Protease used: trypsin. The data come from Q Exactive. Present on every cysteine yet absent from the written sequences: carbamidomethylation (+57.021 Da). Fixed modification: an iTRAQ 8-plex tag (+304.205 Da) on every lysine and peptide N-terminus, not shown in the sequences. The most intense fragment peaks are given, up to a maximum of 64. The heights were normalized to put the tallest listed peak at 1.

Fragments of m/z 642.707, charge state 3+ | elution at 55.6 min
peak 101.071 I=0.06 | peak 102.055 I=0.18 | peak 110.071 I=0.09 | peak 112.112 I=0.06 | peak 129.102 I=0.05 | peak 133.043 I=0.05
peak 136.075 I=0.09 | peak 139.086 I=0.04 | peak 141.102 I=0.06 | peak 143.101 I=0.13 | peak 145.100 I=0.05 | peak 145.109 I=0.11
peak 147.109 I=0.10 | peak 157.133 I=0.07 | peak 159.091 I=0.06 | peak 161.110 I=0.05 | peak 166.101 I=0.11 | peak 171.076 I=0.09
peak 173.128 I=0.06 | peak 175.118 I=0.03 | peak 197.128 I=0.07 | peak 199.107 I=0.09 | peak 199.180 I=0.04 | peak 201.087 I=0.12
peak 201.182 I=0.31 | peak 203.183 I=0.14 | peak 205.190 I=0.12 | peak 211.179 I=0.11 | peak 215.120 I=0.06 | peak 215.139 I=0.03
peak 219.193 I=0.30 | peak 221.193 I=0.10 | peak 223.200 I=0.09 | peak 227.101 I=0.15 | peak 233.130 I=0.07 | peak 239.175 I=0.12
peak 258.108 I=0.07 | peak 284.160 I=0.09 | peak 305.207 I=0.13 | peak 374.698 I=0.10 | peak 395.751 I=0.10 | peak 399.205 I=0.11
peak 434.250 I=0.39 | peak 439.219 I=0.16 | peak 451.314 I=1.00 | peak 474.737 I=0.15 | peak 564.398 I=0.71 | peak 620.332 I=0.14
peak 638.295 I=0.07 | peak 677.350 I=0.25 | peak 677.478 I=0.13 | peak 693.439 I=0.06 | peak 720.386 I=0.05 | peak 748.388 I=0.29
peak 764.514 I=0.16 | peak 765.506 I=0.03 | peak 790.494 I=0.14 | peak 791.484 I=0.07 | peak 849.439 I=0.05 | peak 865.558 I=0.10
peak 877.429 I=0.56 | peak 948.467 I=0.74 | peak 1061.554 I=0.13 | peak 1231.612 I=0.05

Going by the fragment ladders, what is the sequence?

The neutral mass calculated from the precursor m/z 642.707 and charge 3+ is 1925.099 Da.

For the y series, read from the C-terminus and start from water plus a proton (19.018):
y1 451.314: +432.296 = K(+304.21)
y2 564.398: +113.084 = L/I
y3 677.478: +113.080 = L/I
y4 764.514: +87.036 = S
y5 865.558: +101.044 = T
From the final y ion to the whole peptide (MH+): 1060.55 = an unassigned stretch

b ladder from the N-terminus, baseline proton = 1.007:
b1 434.250: +433.243 = E with the terminal +304.21
b2 620.332: +186.082 = W
b3 677.350: +57.018 = G
b4 748.388: +71.038 = A
b5 877.429: +129.041 = E
b6 948.467: +71.038 = A
b7 1061.554: +113.087 = L/I

So the match is EWGAEALTSLIK, and its mass works out to 1925.108 Da. The ladders do not distinguish L from I.

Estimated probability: 99%
Ion assignments: [(451.314, "y1"), (948.467, "b6"), (564.398, "y2"), (877.429, "b5"), (434.250, "b1"), (748.388, "b4"), (677.350, "b3"), (102.055, "immonium E"), (764.514, "y4"), (620.332, "b2"), (1061.554, "b7"), (677.478, "y3"), (201.087, "AE internal"), (865.558, "y5"), (197.128, "LT-H2O internal"), (258.108, "GAE internal"), (159.091, "immonium W"), (1231.612, "b9-H2O"), (849.439, "a5"), (215.139, "LT internal")]